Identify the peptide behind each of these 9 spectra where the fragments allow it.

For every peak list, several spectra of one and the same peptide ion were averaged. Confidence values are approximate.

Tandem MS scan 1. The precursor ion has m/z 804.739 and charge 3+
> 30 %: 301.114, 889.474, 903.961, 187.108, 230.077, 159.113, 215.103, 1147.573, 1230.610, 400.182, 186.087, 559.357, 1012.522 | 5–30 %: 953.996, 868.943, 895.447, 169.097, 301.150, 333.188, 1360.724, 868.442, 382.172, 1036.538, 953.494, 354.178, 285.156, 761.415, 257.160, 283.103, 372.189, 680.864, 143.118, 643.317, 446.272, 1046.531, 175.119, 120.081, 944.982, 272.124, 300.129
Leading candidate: SVNMNTNEVLANIGLELMGHQK
Match probability: 60%
Competing matches: nothing close
Ions assigned:
187.108 b2
159.113 a2
1012.522 y9
169.097 b2-18
301.150 b3
257.160 y2-18

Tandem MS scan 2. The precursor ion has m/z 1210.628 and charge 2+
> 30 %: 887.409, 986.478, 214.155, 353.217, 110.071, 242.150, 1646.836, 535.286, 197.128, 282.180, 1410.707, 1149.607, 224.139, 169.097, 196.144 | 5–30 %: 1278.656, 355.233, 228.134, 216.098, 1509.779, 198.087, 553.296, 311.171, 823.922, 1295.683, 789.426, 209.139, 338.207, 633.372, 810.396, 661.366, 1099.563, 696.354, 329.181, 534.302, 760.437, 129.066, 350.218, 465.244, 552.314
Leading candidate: QLINTVHVDM[Carbamidomethyl]LIVPLRDEEE
Match probability: 85%
Competing matches: nothing close
Protein match: Universal stress protein A (uspA, P0AED0) | Order not shown by the fragments: Q1-L2, N4-L11, P14-E20
Ions assigned:
887.409 y7
986.478 y8
214.155 a2
110.071 H immonium
242.150 b2
197.128 internal-VP
224.139 b2-18
355.233 b3
228.134 internal-IN
216.098 internal-NT
198.087 internal-NT-18
553.296 b5-17
311.171 internal-INT-18
789.426 b7-17
338.207 b3-17
1099.563 y9
329.181 internal-INT
552.314 b5-18

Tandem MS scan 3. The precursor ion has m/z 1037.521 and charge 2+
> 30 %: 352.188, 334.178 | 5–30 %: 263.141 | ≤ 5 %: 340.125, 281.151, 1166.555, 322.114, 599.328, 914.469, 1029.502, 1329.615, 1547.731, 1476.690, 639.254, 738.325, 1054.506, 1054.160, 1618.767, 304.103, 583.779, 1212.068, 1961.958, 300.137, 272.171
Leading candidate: ITGALAAFYHDSLDVNNPR
Match probability: 90%
Competing matches: nothing close
Protein match: Citrate synthase (gltA, P0ABH7) | Order not shown by the fragments: I1-L5, S12-D14, V15-N17, P18-R19
Ions assigned:
1166.555 y10
599.328 y5
914.469 y8
1029.502 y9
1329.615 y11
1547.731 y13
1476.690 y12
1618.767 y14
583.779 y10^2
272.171 y2

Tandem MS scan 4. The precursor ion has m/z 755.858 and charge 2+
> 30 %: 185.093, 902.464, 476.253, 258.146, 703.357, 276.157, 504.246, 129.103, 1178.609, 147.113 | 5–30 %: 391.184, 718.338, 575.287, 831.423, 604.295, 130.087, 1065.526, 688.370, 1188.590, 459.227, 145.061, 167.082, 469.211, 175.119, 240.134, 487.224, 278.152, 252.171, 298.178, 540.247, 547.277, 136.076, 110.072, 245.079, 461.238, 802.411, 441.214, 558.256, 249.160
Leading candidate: [Succinyl]-TMLYAINGGVDEK
Match probability: 99%
Competing matches: nothing close
Protein match: Formate acetyltransferase 1 (pflB, P09373) | Order not shown by the fragments: T1-M2, G9-V10
Ions assigned:
902.464 y9
258.146 y2-18
276.157 y2
129.103 y1-18
1178.609 y11
147.113 y1
391.184 y3
718.338 y7
831.423 y8
604.295 y6
130.087 y1-17
1065.526 y10
547.277 y5
136.076 Y immonium
245.079 internal-DE

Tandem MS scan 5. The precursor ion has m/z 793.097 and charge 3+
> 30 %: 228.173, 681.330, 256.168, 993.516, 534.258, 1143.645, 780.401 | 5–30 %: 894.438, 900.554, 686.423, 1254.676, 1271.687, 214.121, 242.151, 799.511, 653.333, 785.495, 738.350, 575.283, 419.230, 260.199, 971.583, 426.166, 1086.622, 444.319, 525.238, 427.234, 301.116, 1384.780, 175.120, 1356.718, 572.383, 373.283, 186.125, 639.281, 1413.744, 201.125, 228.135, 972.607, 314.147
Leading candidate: [Carbamidomethyl]-VVYDFVNVIQGDATLNQALIK
Match probability: 99%
Competing matches: nothing close
Protein match: Septum site-determining protein MinD (minD, P0AEZ3) | Order not shown by the fragments: V1-V2, I20-K21
Ions assigned:
228.173 a2
681.330 b5
256.168 b2
993.516 b8
534.258 b4
1143.645 y11
780.401 b6
894.438 b7
900.554 y8
686.423 y6
1254.676 y12-17
1271.687 y12
214.121 internal-VN
242.151 internal-IQ
799.511 y7
653.333 a5
419.230 b3
260.199 y2
971.583 y9
426.166 internal-YDF
1086.622 y10
444.319 y4
525.238 internal-VYDF
427.234 internal-LNQA
301.116 internal-QGD
1384.780 y13
572.383 y5
373.283 y3
186.125 internal-VN-28
228.135 internal-LN
314.147 internal-NQA

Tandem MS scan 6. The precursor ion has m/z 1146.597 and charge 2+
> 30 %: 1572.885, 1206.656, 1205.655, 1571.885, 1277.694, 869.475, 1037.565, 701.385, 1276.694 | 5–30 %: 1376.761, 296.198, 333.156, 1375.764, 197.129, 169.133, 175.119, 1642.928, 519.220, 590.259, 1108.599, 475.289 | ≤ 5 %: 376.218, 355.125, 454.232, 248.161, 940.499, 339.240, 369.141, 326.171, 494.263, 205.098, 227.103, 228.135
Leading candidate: FGQGEV[Dioxidation]APVVAPAPAPAPEVQTK
Match probability: 99%
Competing matches: nothing close
Order not shown by the fragments: F1-G2, G4-E5, P8-V9, P14-A15, P16-A17, P18-E19, T22-K23
Ions assigned:
1206.656 y12+i
1205.655 y12
1571.885 y16
1277.694 y13+i
869.475 y8
1037.565 y10
701.385 y6
1276.694 y13
1376.761 y14+i
296.198 internal-PVV
333.156 b3
1375.764 y14
197.129 internal-PV
169.133 internal-PV-28
1642.928 y17
519.220 b5
1108.599 y11
475.289 y4
376.218 y3
454.232 internal-PEVQ
248.161 y2
326.171 internal-PEV
494.263 internal-PAPEV
205.098 b2
227.103 internal-PE
228.135 internal-VQ

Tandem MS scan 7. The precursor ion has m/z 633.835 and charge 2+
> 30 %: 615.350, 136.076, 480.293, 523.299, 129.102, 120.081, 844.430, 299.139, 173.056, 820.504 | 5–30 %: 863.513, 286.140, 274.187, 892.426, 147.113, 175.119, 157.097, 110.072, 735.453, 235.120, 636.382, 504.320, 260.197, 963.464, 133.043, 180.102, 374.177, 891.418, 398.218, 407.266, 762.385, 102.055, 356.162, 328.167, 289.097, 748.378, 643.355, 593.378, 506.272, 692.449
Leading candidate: VGS[Carbamyl]C[Carbamidomethyl]GAVLPHVK
Match probability: 99%
Competing matches: nothing close
Protein match: Purine nucleoside phosphorylase DeoD-type (deoD, P0ABP8) | Order not shown by the fragments: V1-G2, S3-C4, G5-A6, P9-V11
Ions assigned:
480.293 y4
129.102 a2
820.504 y8
147.113 y1
157.097 b2
110.072 H immonium
133.043 C(cam) immonium
289.097 internal-C[Carbamidomethyl]GA
593.378 y5
692.449 y6

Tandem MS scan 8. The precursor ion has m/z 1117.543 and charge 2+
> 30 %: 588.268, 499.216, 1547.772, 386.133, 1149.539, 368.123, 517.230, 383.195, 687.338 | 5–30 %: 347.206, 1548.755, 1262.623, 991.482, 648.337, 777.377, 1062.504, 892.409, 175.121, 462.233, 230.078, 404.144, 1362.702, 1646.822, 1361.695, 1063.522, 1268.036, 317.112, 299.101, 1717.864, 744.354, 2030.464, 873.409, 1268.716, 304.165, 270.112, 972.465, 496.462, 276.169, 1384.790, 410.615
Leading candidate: [Carbamyl]-DASSIAVGEVISAVDESVDATR
Match probability: 99%
Competing matches: nothing close
Protein match: HTH-type transcriptional regulator IscR (iscR, P0AGK8) | Order not shown by the fragments: D1-A2, S17-V18
Ions assigned:
588.268 b6
499.216 b5-18
1547.772 y15
386.133 b4-18
1149.539 y11
517.230 b5
687.338 b7
347.206 y3
1548.755 y15+i
1262.623 y12
991.482 y9
648.337 y6
777.377 y7
1062.504 y10
892.409 y8
175.121 y1
462.233 y4
230.078 b2
404.144 b4
1362.702 y13+i
1646.822 y16
1361.695 y13
1063.522 y10+i
317.112 b3
299.101 b3-18
1717.864 y17
744.354 b8
873.409 b9
972.465 b10
276.169 y2

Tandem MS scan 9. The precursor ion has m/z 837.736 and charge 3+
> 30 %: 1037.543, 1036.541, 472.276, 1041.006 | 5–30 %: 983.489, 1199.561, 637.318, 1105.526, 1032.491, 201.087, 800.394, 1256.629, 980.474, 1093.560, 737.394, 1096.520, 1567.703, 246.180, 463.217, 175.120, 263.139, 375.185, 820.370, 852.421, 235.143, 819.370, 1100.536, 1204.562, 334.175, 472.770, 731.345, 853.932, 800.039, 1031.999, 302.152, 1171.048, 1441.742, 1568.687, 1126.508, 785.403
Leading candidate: IGMENGTTHQK[Carboxymethyl]YIQDQHPEVK
Match probability: 99%
Competing matches: nothing close
Protein match: ABC transporter arginine-binding protein 1 (artJ, P30860) | Order not shown by the fragments: N5-K11, Q16-H17, P18-E19, V20-K21
Ions assigned:
472.276 y4
1041.006 y17^2
1199.561 y20^2
1105.526 y18^2
1032.491 y17-17^2
1256.629 y10
980.474 y8
1093.560 y9
737.394 y6
1096.520 y18-18^2
246.180 y2
852.421 y7
800.039 y20^3
1031.999 y17-18^2
302.152 b3
1171.048 y19^2

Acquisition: The analysed material came from Escherichia coli. For these spectra the fragmentation method was HCD.